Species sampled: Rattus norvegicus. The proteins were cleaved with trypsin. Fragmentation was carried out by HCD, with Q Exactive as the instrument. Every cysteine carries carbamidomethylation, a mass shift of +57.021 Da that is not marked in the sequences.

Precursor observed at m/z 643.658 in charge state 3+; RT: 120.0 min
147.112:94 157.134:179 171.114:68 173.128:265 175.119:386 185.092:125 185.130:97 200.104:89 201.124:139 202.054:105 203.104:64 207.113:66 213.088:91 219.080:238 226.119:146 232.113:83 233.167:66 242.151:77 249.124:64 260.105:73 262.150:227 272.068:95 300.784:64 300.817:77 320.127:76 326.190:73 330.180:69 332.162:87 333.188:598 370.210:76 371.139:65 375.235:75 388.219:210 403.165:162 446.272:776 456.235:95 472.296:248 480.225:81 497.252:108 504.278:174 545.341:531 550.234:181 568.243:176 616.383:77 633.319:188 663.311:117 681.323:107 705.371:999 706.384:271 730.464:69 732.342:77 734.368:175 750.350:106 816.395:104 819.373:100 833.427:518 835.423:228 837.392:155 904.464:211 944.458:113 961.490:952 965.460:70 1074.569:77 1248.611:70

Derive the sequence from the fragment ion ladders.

Neutral mass 1927.952 Da (precursor m/z 643.658, 3+).

y ladder as read from the C-terminus, with water plus a proton (19.018) as the base:
y1 175.119: +156.101 = R
y2 262.150: +87.031 = S
y3 333.188: +71.038 = A
y4 446.272: +113.084 = L/I
y5 545.341: +99.069 = V
y6 705.371: +160.030 = C(+57.02)
y7 833.427: +128.056 = Q
y8 904.464: +71.037 = A
y9 961.490: +57.026 = G
y10 1074.569: +113.079 = L/I
What is left from the last y ion to MH+: 854.39 = a gap of unknown composition

Reading from the N-terminal end, the b series starts at a proton (1.007):
b2 219.080: +218.073 = possibly A + M(+15.99), or M + S
b3 320.127: +101.047 = T
b5 568.243: +248.116 = possibly F + T
b6 681.323: +113.080 = L/I

Joining the ladders at b 681.323 and y 1074.569: 174.07 = a mass that would fit S + S

Partial sequence: <218.073>T<248.116>L<174.07>LGAQCVLASR. Each L may be isoleucine.

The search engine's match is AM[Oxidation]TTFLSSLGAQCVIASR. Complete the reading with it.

- AM[Oxidation]: calculated 218.073, observed 218.073
- TF: calculated 248.116, observed 248.116
- SS: calculated 174.064, observed 174.07
Peptide mass: 1927.950 Da (calculated).

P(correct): 0.99
Peaks accounted for:
ion	m/z
int. IA-CO	157.13
int. LG	171.11
int. LS-CO	173.13
y1+	175.12
int. TT-H2O	185.09
int. IA	185.13
int. AQ	200.10
int. LS	201.12
int. TT	203.10
b2+	219.08
int. CV-CO	232.11
int. LGA	242.15
int. TF	249.12
int. CV	260.11
y2+	262.15
b3+	320.13
y3+	333.19
int. LGAQ	370.21
b4-H2O+	403.17
y4+	446.27
y5+	545.34
b5-H2O+	550.23
b5+	568.24
b6-H2O+	663.31
b6+	681.32
y6+	705.37
b7-H2O+	750.35
y7-NH3+	816.40
y7+	833.43
y8+	904.46
y9-NH3+	944.46
y9+	961.49
y10+	1074.57
Further peaks fit a co-eluting peptide: KLFIGGLSFETTEESLR, 3+, precursor 643.01. Ions: y3+ 375.24, y4+ 504.28, b6+ 616.38, y5+ 633.32, y6+ 734.37